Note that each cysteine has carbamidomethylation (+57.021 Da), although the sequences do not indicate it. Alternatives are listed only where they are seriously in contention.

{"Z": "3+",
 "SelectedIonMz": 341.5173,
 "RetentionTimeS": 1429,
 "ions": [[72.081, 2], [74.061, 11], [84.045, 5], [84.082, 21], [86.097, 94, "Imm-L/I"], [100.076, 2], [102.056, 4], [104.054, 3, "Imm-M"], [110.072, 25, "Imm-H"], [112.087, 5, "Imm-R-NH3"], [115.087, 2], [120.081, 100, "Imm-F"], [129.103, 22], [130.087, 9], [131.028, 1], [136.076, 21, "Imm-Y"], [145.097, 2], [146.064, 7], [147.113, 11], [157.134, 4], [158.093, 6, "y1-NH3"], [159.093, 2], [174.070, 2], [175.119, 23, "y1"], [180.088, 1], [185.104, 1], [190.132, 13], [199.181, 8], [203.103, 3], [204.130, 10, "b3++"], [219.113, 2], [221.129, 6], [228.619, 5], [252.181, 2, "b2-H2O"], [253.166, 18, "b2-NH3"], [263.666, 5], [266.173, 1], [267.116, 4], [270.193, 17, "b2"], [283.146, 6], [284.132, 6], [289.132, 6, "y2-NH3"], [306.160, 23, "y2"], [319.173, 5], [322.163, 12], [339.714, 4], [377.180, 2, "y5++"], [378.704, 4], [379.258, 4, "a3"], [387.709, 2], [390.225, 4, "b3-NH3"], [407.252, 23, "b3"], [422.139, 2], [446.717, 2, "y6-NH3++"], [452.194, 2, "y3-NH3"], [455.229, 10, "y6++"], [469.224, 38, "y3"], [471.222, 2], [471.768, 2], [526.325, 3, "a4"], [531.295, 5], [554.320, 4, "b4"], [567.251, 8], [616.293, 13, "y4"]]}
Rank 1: IRHFYMR
Confidence: 99%
Mods: none
Elemental formula: C47H71N15O9S
Calculated mass: 1021.5280 Da
Mass error: +2.0 ppm
Intensity explained: 68%
Backbone bonds with an ion: 6 of 6
From protein: GTP-binding protein 4 (GTPBP4, Q9BZE4)
Residues: 43-49
Measured neutral mass: 1021.530 Da

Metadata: Species: Homo sapiens. Sample conditions: treatment: SP1 motif DNA; method: label-free; reduction/alkylation: DTT and iodoacetamide. The protein sample was treated with trypsin for digestion. The data were collected using HCD fragmentation.